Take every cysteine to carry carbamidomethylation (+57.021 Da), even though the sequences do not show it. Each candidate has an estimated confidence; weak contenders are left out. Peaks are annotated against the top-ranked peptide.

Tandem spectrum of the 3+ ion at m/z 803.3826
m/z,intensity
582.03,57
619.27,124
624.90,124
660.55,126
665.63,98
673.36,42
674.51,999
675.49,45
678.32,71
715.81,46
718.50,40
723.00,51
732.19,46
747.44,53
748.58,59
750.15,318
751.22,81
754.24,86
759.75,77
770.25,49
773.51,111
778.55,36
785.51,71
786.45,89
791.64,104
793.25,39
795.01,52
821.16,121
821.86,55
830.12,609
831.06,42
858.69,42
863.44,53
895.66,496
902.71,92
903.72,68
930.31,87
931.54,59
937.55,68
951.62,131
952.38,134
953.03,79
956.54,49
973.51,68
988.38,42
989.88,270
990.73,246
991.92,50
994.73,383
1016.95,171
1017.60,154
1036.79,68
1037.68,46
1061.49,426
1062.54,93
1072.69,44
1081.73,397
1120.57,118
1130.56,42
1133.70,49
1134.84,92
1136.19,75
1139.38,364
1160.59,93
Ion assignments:
y5: 619.27
y6: 750.15
y7: 863.44
y9: 1061.49
y10: 1160.59
y12^2+: 718.50
b6: 673.36
b9: 973.51
b10: 1120.57
b11^2+: 624.90
b12^2+: 674.51
b13^2+: 723.00
b15^2+: 830.12
b16^2+: 895.66
b17^2+: 952.38
b18^2+: 1016.95
b19^2+: 1081.73
b20^2+: 1139.38
b15-18^2+: 821.16
b14^2+ or y13-18^2+: 773.51
y6 13C: 751.22
y9 13C: 1062.54
Candidate: NAKETEDGQFKVPTIMNEEDL (99%)
PTMs: none
Molecular formula: C102H162N26O39S
Precursor mass error: +1.9 ppm
Explained intensity: 59%
Bonds covered: 13 of 20
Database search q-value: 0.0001
From protein: Aspartyl/glutamyl-tRNA(Asn/Gln) amidotransferase subunit C (gatC, A6QIC9)
Organism: Staphylococcus aureus
Residues whose order the peaks leave open: N1-E6, D7-Q9

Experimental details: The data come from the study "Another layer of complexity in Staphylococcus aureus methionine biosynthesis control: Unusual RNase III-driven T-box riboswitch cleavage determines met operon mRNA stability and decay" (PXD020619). Species of origin: Staphylococcus aureus subsp. aureus str. Newman. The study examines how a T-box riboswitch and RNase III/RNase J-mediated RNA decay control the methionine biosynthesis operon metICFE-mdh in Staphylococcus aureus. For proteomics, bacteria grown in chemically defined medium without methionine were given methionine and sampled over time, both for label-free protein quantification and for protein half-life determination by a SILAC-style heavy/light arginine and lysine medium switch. Recorded for this sample: strain: Newman; material: cells; medium: chemically defined medium without methionine; treatment: methionine addition after methionine deprivation; dose: 10 mM methionine; time: 240 min after methionine addition; method: Orbitrap Elite, label-free. Cleavage enzyme: trypsin. MS/MS fragmentation: CID. Fragment tolerance: 0.5 m/z.